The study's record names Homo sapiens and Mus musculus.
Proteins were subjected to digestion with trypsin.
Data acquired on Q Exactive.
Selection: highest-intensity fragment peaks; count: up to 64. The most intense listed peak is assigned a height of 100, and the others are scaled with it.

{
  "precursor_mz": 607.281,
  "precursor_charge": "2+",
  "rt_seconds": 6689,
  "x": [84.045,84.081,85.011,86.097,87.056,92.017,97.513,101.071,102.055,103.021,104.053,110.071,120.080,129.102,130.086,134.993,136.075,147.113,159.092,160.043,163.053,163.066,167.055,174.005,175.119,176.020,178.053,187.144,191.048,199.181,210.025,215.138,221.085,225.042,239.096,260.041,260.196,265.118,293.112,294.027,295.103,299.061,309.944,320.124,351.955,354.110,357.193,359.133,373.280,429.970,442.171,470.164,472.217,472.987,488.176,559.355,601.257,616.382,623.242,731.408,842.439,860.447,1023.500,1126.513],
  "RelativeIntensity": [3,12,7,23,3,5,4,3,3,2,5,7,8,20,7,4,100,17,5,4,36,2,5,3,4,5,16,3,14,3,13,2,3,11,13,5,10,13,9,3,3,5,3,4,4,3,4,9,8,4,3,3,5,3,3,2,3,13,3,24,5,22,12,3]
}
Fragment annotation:
y1 +K: 147.11
y2 +I: 260.20
y3 +L: 373.28
y4 +W: 559.36
y5 +G: 616.38
y6 +D: 731.41
y7 +E: 860.45
y8 +Y: 1023.50
y9 +C: 1126.51
b2 +SC: 191.05
b3 +Y: 354.11
y1-18: 129.10
y1-17: 130.09
y7-18: 842.44
a2: 163.05
int. YE-28: 265.12
int. YE: 293.11
int. GWL: 357.19
int. DGW: 359.13
int. DGWL: 472.22
int. EDGW: 488.18
imm. E-18: 84.05
imm. K-17: 84.08
imm. L/I: 86.10
imm. E: 102.06
imm. Y: 136.08
imm. W: 159.09
Peptide call: SCYEDGWLIK (high, 99%)
Calculated monoisotopic mass: 1212.5485 Da
Share of listed intensity explained: 68%
Bond coverage: 9 of 9
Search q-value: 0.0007
Order not shown by the fragments: none